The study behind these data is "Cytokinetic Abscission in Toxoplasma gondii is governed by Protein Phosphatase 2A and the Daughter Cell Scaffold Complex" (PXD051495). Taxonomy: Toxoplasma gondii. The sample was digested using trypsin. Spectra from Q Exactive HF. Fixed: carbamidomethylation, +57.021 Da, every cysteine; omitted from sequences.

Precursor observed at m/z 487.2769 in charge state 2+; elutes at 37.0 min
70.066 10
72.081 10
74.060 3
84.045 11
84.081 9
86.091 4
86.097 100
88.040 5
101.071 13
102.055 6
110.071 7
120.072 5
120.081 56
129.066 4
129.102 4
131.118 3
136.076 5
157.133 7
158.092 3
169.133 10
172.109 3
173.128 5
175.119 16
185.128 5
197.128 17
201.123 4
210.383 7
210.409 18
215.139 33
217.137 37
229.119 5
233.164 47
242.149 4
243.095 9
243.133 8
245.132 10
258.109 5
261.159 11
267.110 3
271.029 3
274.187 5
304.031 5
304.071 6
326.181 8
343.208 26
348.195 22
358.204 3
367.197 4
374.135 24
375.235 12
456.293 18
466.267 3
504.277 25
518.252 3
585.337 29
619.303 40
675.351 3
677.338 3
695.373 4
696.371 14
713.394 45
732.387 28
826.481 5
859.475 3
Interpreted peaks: y1 +R at 175.119, y3 +PA at 343.208, y4 +L at 456.293, y5 +E at 585.337, y6 +Q at 713.394, y7 +L at 826.481, b2 +FL at 261.159, y1-NH3 at 158.092, y3-NH3 at 326.181, y6-H2O at 695.373, y6-NH3 at 696.371, y6-H2O(2+) at 348.195, a2 at 233.164, int. LQ at 242.149, int. QE at 258.109, P immonium at 70.066, E-H2O immonium at 84.045, L/I immonium at 86.097, Q immonium at 101.071, E immonium at 102.055, F immonium at 120.081
Putative peptide: FLQELPAR - 0.99
Chemical formula: C45H72N12O12; Calculated monoisotopic mass: 972.5393 Da; Precursor mass error: -0.0 ppm; Bonds covered: 6 of 7; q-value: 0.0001; From protein: Eukaryotic initiation factor-3 subunit 10, putative (TGME49_201680, S8GP08); Location: 582-589; Species: Toxoplasma gondii
Probably mixed in: EILDESLR [z=2] - b2 at 243.133, y3 at 375.235, y4 at 504.277, y5 at 619.303, y6 at 732.387